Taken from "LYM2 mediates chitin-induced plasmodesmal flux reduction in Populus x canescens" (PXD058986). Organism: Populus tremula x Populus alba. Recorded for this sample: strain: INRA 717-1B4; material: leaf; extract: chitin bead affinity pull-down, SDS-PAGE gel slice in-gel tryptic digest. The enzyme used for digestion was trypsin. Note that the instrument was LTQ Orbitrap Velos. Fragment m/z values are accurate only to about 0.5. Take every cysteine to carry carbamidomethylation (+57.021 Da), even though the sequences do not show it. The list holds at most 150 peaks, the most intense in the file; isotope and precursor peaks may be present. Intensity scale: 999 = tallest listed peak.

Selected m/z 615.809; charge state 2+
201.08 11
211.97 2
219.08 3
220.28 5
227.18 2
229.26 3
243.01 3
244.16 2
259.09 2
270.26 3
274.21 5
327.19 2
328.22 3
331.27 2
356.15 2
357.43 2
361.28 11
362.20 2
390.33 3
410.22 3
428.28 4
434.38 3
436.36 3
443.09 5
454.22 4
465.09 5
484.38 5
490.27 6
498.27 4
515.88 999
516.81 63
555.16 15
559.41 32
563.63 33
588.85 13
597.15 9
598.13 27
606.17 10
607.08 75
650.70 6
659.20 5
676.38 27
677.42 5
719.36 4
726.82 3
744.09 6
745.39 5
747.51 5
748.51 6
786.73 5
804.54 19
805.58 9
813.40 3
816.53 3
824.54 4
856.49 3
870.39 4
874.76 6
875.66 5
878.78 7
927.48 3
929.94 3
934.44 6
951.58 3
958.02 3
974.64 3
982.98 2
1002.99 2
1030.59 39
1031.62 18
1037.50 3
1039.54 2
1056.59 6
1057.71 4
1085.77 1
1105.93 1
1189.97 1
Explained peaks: 676.38: y5, 1030.59: y9, 515.88: y9^2+, 559.41: y10^2+, 607.08: precursor-H2O^2+, 677.42: y5 isotope, 1031.62: y9 isotope
Peptide: LSPEGAWESVR
Estimated confidence: 0.99
Close rivals: none
PTMs: none; Chemical formula: C54H83N15O18; Monoisotopic mass: 1229.6041 Da; Explained intensity: 74%; Observed mass: 1229.603 Da